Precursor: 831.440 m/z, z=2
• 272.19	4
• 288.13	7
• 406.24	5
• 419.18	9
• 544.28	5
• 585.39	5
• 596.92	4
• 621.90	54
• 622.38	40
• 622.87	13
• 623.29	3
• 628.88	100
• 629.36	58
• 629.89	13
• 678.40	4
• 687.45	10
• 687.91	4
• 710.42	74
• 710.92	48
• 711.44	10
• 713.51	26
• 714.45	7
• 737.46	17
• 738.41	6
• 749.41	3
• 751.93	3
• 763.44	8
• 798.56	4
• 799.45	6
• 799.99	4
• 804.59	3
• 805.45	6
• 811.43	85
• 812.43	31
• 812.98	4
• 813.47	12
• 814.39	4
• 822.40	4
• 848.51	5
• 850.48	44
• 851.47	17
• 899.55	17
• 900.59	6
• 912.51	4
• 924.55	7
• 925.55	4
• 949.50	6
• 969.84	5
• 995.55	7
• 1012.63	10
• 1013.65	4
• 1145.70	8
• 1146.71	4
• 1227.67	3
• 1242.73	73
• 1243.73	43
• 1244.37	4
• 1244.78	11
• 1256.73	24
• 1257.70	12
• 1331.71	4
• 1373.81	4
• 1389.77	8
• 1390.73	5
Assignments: 628.88 [y12^2]; 710.42 [y13^2]; 622.38 [a5]; 713.51 [y7]; 1256.73 [y12]; 899.55 [y9]; 1257.70 [y12 iso1]; 1012.63 [y10]; 763.44 [b6]; 714.45 [y7 iso1]; 995.55 [y10-NH3]; 949.50 [b8]; 900.59 [y9 iso1]; 406.24 [b3]; 1331.71 [b12]; 1013.65 [y10 iso1]
Peptide: IEYPM(+15.99)LADPTALLAK
Probability: 75%
Next best: something else (25%)
Neutral mass: 1660.865 Da

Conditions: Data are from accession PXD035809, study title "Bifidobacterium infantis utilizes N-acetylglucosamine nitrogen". Species in the dataset: Bifidobacterium longum subsp. infantis and Bifidobacterium longum subsp. infantis ATCC 15697 = JCM 1222 = DSM 20088. Recorded for this sample: strain: ATCC 15697 (UMA 272); material: cells; medium: modified MRS with L-cysteine 0.03% and N-acetylglucosamine 2%; time: mid-exponential phase. Cleavage enzyme: trypsin. Tandem mass spectra were obtained on Orbitrap Fusion. The fragment scans are low resolution (about ±0.5 m/z).